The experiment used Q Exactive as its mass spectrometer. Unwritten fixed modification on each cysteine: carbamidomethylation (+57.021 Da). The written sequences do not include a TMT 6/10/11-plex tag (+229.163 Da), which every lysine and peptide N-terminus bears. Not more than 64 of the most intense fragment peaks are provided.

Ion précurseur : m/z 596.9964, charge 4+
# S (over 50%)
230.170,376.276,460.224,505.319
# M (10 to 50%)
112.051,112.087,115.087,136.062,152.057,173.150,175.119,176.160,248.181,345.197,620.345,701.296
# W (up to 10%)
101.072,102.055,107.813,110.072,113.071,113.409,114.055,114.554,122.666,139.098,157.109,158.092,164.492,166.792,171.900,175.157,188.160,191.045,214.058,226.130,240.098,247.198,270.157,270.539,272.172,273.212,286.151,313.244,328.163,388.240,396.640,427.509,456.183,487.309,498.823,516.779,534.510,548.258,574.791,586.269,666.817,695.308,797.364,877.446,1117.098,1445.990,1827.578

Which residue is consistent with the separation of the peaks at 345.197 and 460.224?
The gap amounts to 115.027; the matching residue is aspartate (D) at residue mass 115.027.

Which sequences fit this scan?
DDGS[Phospho]DRDS[Phospho]DREQDEK
Confidence: 0.99
Competing matches: none

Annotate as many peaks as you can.
ion	m/z
y1 +K	376.276
y2 +E	505.319
y3 +D	620.345
y5 +EQ	877.446
y7²⁺ +DR	574.791
b1 +D	345.197
b2 +D	460.224
y2-H2O	487.309
y9-H3PO4²⁺	666.817
b4-H3PO4	586.269
b5-H3PO4	701.296
imm(Q)	101.072
imm(E)	102.055
imm(R-NH3)	112.087
whole tag	230.170

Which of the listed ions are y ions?
y1, y2, y3, y5 and y7.

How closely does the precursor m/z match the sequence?
theoretical_mz=596.9966; error=-0.3 ppm.

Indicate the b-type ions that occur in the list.
b1 and b2.

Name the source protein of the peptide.
Translocation protein SEC63 homolog (SEC63, Q9UGP8), residues 590 to 604.